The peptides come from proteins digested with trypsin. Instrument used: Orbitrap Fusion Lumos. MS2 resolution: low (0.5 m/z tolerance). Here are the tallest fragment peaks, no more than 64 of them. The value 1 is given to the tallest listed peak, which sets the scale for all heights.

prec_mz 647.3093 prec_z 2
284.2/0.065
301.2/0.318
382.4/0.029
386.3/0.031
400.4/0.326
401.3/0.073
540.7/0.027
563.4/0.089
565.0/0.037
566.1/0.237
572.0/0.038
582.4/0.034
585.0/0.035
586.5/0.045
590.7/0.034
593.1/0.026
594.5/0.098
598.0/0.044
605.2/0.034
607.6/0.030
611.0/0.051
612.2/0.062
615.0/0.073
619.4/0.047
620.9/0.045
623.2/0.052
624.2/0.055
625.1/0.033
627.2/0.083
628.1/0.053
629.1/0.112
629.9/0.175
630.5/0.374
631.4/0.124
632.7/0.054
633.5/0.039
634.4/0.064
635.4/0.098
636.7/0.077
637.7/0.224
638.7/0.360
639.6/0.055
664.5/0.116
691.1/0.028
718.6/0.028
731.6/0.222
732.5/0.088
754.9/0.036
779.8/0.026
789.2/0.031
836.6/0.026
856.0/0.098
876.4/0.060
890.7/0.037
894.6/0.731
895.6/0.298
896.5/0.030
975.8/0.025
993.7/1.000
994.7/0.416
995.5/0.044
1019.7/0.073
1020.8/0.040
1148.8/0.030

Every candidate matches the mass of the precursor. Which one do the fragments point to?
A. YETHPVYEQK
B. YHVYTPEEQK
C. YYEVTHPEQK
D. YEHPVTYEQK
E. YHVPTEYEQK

Answer: B

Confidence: high
Ions assigned:
301.2: b_2
382.4: b_3-H2O
386.3: y_3-H2O
400.4: b_3
401.3: b_3 isotope
563.4: b_4
566.1: y_9²⁺
630.5: y_5
631.4: y_5 isotope
638.7: precursor-H2O²⁺
664.5: b_5
731.6: y_6
732.5: y_6 isotope
894.6: y_7
895.6: y_7 isotope
993.7: y_8
994.7: y_8 isotope
1019.7: b_8
1020.8: b_8 isotope